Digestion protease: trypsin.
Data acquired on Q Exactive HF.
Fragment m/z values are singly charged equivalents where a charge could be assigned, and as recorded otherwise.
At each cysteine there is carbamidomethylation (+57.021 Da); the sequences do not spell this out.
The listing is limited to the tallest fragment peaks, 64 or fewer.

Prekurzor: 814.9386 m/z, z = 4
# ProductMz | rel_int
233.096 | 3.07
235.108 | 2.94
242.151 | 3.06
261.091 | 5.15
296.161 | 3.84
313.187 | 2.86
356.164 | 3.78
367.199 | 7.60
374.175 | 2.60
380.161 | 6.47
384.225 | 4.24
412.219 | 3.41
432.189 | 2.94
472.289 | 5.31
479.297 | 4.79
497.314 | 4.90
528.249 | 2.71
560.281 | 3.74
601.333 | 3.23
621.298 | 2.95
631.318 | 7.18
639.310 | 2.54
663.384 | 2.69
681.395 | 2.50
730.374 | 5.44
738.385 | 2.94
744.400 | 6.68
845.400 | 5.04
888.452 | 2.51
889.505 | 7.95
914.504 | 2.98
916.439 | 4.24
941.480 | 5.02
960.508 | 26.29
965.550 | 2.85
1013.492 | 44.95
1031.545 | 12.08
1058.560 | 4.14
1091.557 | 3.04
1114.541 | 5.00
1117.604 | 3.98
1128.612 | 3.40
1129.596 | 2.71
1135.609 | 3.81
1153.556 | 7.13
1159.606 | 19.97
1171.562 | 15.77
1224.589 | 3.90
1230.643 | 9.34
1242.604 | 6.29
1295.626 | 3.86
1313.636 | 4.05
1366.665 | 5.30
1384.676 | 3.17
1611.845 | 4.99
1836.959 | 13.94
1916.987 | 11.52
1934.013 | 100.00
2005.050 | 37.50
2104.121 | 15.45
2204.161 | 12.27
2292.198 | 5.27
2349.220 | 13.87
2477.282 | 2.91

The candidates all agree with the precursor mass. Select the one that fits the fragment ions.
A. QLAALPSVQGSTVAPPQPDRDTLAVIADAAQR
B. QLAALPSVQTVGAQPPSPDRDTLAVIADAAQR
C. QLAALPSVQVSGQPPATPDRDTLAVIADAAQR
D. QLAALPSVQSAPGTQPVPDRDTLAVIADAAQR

QLAALPSVQGSTVAPPQPDRDTLAVIADAAQR, choice A. Counting the matched b and y ions gives 18 for A, 13 for B, 13 for C and 13 for D.

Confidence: 0.99
Explained peaks: b2 242.151, b3-NH3 296.161, b3 313.187, b4-NH3 367.199, b4 384.225, internal-PSVQ 412.219, b5-H2O 479.297, b5 497.314, y5 560.281, y6 631.318, b7-H2O 663.384, b7 681.395, y7 744.400, y9 914.504, b10 965.550, b12-H2O 1135.609, y15 1611.845, y17 1836.959, y18-NH3 1916.987, y18 1934.013, y19 2005.050, y20 2104.121, y22 2292.198, y23 2349.220, y24 2477.282